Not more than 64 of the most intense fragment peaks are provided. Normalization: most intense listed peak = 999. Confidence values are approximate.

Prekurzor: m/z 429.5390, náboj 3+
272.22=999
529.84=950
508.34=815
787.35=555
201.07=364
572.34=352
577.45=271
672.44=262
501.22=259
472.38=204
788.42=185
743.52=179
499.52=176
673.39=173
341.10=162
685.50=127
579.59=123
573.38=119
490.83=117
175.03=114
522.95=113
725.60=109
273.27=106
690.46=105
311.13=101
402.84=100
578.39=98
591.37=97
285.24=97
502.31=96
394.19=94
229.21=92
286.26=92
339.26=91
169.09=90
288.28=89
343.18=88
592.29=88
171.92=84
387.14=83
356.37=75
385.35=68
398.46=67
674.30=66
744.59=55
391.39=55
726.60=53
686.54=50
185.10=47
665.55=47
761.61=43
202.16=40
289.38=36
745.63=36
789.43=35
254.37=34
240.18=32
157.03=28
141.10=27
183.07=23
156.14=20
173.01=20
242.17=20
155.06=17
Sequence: GGGGGGGGDGGGRRGR, 85%
Formula: C46H79N25O19
Calculated monoisotopic mass: 1285.5984 Da
Precursor mass error: -2.5 ppm
Explained intensity: 23%
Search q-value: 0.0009
Protein match: Cell death regulator Aven (AVEN, Q9NQS1)
Position in protein: 38-53
Organism: Homo sapiens
Residues whose order the peaks leave open: G7-D9, R13-G15
Fragment ions:
175.03	y(1) +R
501.22	y(11)^2
529.84	y(12)^2 +G
343.18	b(6)
572.34	b(9) +GGD
743.52	b(12) +GGG
229.21	b(4) or b(8)^2
573.38	b(9) isotope
744.59	b(12) isotope

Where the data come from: Digestion enzyme: trypsin. Tandem mass spectra were obtained on LTQ Orbitrap Velos. Fragment m/z values are accurate only to about 0.5.